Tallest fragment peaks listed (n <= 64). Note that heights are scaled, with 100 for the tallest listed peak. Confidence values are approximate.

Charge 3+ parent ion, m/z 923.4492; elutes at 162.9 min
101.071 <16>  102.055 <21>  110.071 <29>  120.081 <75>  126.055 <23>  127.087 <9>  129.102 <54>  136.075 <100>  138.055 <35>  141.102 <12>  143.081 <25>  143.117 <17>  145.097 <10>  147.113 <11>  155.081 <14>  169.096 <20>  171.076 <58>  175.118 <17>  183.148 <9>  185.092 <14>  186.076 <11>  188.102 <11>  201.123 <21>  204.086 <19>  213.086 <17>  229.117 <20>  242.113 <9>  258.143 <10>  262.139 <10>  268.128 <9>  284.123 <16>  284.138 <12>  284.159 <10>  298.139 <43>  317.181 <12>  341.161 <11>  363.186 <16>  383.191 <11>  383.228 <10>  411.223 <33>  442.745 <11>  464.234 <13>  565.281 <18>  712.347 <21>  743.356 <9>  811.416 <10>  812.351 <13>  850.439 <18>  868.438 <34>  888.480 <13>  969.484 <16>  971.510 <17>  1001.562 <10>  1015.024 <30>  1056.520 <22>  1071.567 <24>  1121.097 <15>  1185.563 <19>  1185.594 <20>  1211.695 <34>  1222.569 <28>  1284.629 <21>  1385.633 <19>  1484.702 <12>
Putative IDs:
1. PAEIPWGVDGAEYVVESTGVFTTTDK	almost certain
Modified residues: none | Elemental formula: C125H186N28O43 | Precursor error: +1.1 ppm | Peptide ends: one end was not made by the enzyme | Order not shown by the fragments: P1-A2, P5-V8, D9-E12
Interpreted peaks: immonium E (102.055), immonium F (120.081), y1-H2O (129.102), immonium Y (136.075), a2 (141.102), y1 (147.113), b2 (169.096), internal-VE-CO (201.123), internal-VE (229.117), internal-TGV (258.143), y2 (262.139), internal-PW (284.138), b3 (298.139), internal-PWG (341.161), y3 (363.186), a4 (383.228), b4 (411.223), y4 (464.234), y5 (565.281), y6 (712.347), y7 (811.416), b8 (850.439), y8 (868.438), y9 (969.484), y10 (1056.520), y11 (1185.563), b12 (1222.569), y12 (1284.629), b13 (1385.633), b14 (1484.702)

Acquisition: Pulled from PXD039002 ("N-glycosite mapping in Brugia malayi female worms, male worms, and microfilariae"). Species sampled: Brugia malayi. Experimental condition: material: whole worms; time: adult male; treatment: PNGase F deglycosylation in 18O water; extract: total tryptic peptides (no enrichment). Cleavage enzyme: trypsin. The experiment used Q Exactive as its mass spectrometer.